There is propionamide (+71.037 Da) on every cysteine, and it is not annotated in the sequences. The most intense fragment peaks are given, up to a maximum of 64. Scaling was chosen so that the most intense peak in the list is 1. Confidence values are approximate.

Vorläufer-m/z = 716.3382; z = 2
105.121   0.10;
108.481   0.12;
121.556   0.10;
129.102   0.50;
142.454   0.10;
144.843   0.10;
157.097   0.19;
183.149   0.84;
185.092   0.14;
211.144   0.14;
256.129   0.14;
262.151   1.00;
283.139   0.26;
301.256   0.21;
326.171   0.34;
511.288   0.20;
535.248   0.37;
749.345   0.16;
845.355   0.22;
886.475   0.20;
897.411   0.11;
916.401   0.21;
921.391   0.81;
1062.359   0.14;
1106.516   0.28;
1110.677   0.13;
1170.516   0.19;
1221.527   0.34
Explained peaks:
  262.151 y(2) +SR
  535.248 y(5) +ASD
  749.345 y(7) +VD
  921.391 y(9) +GD
  1106.516 y(11) +GK
  1221.527 y(12) +D
  211.144 b(2) +PI
  326.171 b(3) +D
  511.288 b(5) +GK
  1170.516 b(12)
  183.149 a(2)
Top candidate: PIDGKGDVDASDSR (good, 90%)
Elemental formula: C57H94N18O25 | Theoretical neutral mass: 1430.6638 Da | Mass error: -1.3 ppm | Explained intensity: 61% | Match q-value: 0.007 | From protein: ATP synthase subunit alpha, chloroplastic (atpA, R9ZVT0) | Location: 115-128

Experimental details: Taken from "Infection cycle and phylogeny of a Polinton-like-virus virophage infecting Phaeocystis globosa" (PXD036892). Cleaved with trypsin. Spectra were acquired by HCD fragmentation.